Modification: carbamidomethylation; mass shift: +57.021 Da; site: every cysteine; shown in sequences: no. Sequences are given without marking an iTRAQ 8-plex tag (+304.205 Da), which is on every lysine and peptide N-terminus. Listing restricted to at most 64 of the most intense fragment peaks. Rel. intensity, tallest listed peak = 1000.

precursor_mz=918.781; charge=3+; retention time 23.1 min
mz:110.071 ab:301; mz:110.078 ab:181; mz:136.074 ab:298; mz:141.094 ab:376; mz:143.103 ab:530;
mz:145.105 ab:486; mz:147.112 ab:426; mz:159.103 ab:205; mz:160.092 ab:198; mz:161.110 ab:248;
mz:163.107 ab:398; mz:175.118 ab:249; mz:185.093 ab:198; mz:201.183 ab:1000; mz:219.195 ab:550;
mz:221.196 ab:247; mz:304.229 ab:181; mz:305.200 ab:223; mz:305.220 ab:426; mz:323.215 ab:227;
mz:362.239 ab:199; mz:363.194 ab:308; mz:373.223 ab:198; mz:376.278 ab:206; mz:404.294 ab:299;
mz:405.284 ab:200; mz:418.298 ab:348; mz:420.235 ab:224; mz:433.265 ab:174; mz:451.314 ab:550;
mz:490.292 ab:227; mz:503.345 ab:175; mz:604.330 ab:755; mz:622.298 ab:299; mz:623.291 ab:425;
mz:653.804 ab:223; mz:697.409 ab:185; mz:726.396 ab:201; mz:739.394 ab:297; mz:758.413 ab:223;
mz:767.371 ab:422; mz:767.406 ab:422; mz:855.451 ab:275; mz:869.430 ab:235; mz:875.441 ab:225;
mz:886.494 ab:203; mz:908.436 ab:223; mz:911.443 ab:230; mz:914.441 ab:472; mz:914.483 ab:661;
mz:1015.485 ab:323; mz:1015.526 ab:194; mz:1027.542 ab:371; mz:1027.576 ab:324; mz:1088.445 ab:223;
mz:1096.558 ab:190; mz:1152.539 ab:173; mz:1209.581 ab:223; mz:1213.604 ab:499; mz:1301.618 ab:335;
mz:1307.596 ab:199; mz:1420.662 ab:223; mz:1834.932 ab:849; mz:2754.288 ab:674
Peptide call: GQNYFICNFPGHCESGMK
Probability: 0.99
Modified residues: only the fixed ones
Formula: C106[13C]14H180N32[15N]2O34S3
Monoisotopic mass: 2753.2974 Da
Share of listed intensity explained: 29%
Bond coverage: 13 of 17
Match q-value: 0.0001
Precursor neutral mass: 2753.321 Da
Residues the ladder does not order: C7-N8, E14-M17
Fragment matches:
m/z 451.314: y1
m/z 855.451: y5
m/z 1015.485: y6
m/z 1152.539: y7
m/z 1209.581: y8
m/z 653.804: y9^2+
m/z 362.239: b1
m/z 490.292: b2
m/z 604.330: b3
m/z 767.406: b4
m/z 914.483: b5
m/z 1027.542: b6
m/z 1301.618: b8
m/z 2754.288: precursor
m/z 110.071: imm(H)
m/z 136.074: imm(Y)

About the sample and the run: Organism of origin: Arachis hypogaea. Recorded for this sample: run type: fraction series; material: shell; extract: high-pH reversed-phase peptide fraction; itraq channels: mixed treatment conditions. Protease for the digest: trypsin. Mass spectrometer: TripleTOF 5600.